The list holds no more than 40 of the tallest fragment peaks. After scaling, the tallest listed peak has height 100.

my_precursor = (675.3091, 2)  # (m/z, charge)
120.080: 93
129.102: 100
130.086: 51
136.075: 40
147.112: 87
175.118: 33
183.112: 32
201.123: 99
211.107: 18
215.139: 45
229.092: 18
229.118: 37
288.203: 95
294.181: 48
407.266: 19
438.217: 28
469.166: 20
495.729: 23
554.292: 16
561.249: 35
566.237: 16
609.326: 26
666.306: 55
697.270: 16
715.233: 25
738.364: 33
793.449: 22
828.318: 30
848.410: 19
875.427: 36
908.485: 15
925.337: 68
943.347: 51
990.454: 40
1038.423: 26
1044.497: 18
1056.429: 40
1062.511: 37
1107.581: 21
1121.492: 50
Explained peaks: y1 147.112; y2 294.181; y3 407.266; y5 609.326; y6 738.364; y7 875.427; y7^2 438.217; y8 990.454; y8^2 495.729; y9 1121.492; y9^2 561.249; b2 229.118; b7 828.318; b8 943.347; b9 1056.429; y1-H2O 129.102; y1-NH3 130.086; b2-H2O 211.107; b8-H2O 925.337; b9-H2O 1038.423; a2 201.123; precursor-H2O^2 666.306; int(DHES) 469.166; imm. F 120.080
Candidates, best first:
1. EVMDHESDLFK: almost certain, 99%
Modifications: none
Monoisotopic mass: 1348.5969 Da
Mass error: +5.0 ppm
Cleavages seen: 9 of 10
Measured neutral mass: 1348.604 Da
Residues the ladder does not order: E1-V2

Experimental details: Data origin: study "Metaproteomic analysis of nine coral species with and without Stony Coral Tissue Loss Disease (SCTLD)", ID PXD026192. Conditions of this sample: organism: Dichocoenia stokesii; material: coral nubbin (tissue with skeleton). The digesting enzyme was trypsin. Acquisition was done on Orbitrap Fusion Lumos.